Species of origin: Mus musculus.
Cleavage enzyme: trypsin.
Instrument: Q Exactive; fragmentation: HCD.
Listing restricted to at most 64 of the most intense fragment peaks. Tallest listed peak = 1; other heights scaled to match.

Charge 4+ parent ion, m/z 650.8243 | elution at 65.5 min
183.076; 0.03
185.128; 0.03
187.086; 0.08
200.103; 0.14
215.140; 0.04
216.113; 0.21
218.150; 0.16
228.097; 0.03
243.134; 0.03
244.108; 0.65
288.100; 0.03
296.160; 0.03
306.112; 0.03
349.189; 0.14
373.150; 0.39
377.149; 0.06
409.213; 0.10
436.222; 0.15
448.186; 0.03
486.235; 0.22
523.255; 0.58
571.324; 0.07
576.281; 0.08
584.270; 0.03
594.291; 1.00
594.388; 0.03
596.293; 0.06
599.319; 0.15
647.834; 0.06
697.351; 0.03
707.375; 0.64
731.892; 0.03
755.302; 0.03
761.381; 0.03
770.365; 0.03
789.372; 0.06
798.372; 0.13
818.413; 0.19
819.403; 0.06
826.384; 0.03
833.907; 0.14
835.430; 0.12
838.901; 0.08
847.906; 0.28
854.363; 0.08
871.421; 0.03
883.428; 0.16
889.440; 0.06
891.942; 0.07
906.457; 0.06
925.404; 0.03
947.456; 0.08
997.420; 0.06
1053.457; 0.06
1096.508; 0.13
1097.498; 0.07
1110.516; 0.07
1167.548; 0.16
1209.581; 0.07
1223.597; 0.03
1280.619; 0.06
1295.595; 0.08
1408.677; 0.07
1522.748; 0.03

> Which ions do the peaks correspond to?
218.150 y2, 349.189 y3, 436.222 y4, 523.255 y5, 594.291 y6, 707.375 y7, 835.430 y8, 244.108 b2, 373.150 b3, 486.235 b4, 599.319 b5, 647.834 b11(2+), 798.372 b14(2+), 847.906 b15(2+), 883.428 b16(2+), 947.456 b17(2+), 576.281 y6-H2O, 818.413 y8-NH3, 409.213 y8-H2O(2+), 889.440 y9-NH3, 789.372 b14-H2O(2+), 838.901 b15-H2O(2+), 216.113 a2, 571.324 a5, 185.128 LA internal, 200.103 AQ internal, 215.140 EL-CO internal, 243.134 EL internal, 288.100 SSM-H2O internal, 306.112 SSM internal, 377.149 ASSM internal

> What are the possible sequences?
GWELLK(gg)TSAGHEDGVAQLASSMAK
Certainty: almost certain, 99%

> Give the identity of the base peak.
The signal at m/z 594.291 is annotated y6: the last 6 residues (ASSMAK), charge 1+.